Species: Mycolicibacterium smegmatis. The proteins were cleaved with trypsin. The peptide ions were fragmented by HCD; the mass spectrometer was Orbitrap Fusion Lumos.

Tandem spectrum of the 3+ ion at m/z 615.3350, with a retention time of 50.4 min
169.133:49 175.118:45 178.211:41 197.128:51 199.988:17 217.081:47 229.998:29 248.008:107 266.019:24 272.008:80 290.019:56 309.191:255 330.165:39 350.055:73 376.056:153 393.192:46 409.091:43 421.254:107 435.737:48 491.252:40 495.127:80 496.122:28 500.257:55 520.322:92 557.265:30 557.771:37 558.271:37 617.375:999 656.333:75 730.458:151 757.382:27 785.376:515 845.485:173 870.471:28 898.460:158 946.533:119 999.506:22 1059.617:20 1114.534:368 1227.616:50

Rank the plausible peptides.
AAEREVEITDLPVFVR
How sure: high

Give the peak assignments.
169.133 → int PV-CO
175.118 → y1
197.128 → int PV
217.081 → int TD
309.191 → y5++
330.165 → int ITD
393.192 → b7++
421.254 → y3
491.252 → b9-H2O++
500.257 → b9++
520.322 → y4
557.265 → b5
557.771 → b10++
558.271 → b10++ iso1
617.375 → y5
656.333 → b6
730.458 → y6
757.382 → a7
785.376 → b7
845.485 → y7
870.471 → a8
898.460 → b8
946.533 → y8
999.506 → b9
1059.617 → y9
1114.534 → b10
1227.616 → b11